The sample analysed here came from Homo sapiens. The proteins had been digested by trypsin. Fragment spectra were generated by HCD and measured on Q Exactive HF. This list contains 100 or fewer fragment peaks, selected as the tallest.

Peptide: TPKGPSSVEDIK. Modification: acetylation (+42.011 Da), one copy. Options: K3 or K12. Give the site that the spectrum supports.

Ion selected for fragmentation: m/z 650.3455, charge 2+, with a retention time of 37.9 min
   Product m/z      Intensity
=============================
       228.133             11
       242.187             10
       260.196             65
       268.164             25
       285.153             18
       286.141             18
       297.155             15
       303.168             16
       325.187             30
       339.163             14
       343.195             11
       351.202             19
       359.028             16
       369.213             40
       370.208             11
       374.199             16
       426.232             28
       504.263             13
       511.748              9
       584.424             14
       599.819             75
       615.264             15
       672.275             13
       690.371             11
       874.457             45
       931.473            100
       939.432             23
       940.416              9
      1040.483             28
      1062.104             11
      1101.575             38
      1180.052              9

y2 at 260.196, y8 at 874.457 and y9 at 931.473 will fit K3 but will not fit K12. The answer is K3, corresponding to TPK[+42.0106]GPSSVEDIK.

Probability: 99%
Ions assigned:
mz,ion
228.13,internal K[+42.0106]G
242.19,y2-H2O
260.20,y2
268.16,internal PK[+42.0106]
297.16,b6-NH3++
325.19,internal PK[+42.0106]G
351.20,b3-H2O
369.21,b3
426.23,b4
504.26,y4
511.75,b10-H2O++
599.82,y11++
615.26,internal PSSVED
690.37,y6
874.46,y8
931.47,y9
1040.48,b10
1101.58,y10